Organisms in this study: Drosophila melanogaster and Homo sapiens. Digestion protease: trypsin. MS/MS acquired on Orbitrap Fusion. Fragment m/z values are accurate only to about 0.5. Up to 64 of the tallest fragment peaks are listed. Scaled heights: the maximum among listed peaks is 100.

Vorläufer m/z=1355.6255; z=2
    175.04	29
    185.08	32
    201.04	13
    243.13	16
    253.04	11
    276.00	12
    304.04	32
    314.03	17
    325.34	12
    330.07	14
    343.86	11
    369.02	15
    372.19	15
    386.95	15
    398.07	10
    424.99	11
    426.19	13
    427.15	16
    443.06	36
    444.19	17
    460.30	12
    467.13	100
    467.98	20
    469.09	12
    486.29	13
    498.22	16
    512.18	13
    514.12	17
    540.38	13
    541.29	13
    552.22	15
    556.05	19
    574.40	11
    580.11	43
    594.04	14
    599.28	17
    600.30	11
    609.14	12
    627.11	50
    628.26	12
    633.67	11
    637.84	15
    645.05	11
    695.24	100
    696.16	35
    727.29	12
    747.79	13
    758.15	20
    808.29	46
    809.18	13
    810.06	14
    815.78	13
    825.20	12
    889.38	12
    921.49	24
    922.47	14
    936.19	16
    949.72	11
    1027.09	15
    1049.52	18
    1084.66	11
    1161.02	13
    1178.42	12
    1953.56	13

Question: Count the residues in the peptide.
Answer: Residue count: 23.

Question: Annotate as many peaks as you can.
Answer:
175.04 y1
304.04 y2
467.13 y3
580.11 y4
695.24 y5
808.29 y6
921.49 y7
1049.52 y8
1178.42 y9
185.08 b2
314.03 b3
443.06 b4
556.05 b5
627.11 b6
758.15 b7
424.99 b4-H2O
609.14 b6-H2O
599.28 a6
467.98 y3 13C
628.26 b6 13C
696.16 y5 13C
809.18 y6 13C
922.47 y7 13C

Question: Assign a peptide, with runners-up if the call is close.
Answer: {"LAEELAMSEEDDAQEQLIDIYER": 0.99}

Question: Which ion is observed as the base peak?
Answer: m/z 467.13 represents y3, namely the last 3 residues (YER), charge 1+.

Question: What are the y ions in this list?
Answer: y1, y2, y3, y4, y5, y6, y7, y8 and y9.

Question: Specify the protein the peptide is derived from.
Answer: ATP-binding cassette sub-family F member 2 (Dmel\CG9281, Q9VXR5, Drosophila melanogaster), residues 163 to 185.